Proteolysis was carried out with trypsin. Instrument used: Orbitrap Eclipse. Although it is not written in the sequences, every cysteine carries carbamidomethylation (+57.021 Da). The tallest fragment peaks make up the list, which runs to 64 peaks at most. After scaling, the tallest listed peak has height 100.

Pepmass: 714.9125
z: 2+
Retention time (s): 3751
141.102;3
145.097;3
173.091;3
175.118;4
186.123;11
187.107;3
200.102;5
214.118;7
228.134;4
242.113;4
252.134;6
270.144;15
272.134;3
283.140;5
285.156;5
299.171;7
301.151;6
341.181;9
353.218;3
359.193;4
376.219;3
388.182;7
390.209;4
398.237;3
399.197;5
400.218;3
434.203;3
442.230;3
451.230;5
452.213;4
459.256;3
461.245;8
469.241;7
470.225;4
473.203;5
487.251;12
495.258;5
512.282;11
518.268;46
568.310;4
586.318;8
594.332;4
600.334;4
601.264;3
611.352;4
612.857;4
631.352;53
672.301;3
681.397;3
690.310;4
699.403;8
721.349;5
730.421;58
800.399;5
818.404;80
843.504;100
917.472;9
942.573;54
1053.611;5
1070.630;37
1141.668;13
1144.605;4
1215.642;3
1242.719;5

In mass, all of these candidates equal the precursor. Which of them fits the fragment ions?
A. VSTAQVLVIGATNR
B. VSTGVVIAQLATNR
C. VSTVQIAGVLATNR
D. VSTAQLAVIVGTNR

Pick A, VSTAQVLVIGATNR. Matches (b and y ions) = 16 for A, 6 for B, 8 for C and 10 for D.

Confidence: confident, 99%
Assigned peaks: 175.12 y(1) | 390.21 y(3) | 461.25 y(4) | 518.27 y(5) | 631.35 y(6) | 730.42 y(7) | 843.50 y(8) | 942.57 y(9) | 1070.63 y(10) | 1141.67 y(11) | 1242.72 y(12) | 187.11 b(2) | 359.19 b(4) | 487.25 b(5) | 586.32 b(6) | 699.40 b(7) | 272.13 y(2)-NH3 | 1053.61 y(10)-NH3 | 612.86 y(12)-H2O++ | 270.14 b(3)-H2O | 341.18 b(4)-H2O | 469.24 b(5)-H2O | 470.23 b(5)-NH3 | 568.31 b(6)-H2O | 681.40 b(7)-H2O | 459.26 a(5) | 145.10 int TA-CO | 173.09 int TA | 200.10 int AQ | 228.13 int QV | 283.14 int TAQ-H2O | 299.17 int AQV | 301.15 int TAQ | 388.18 int STAQ | 400.22 int TAQV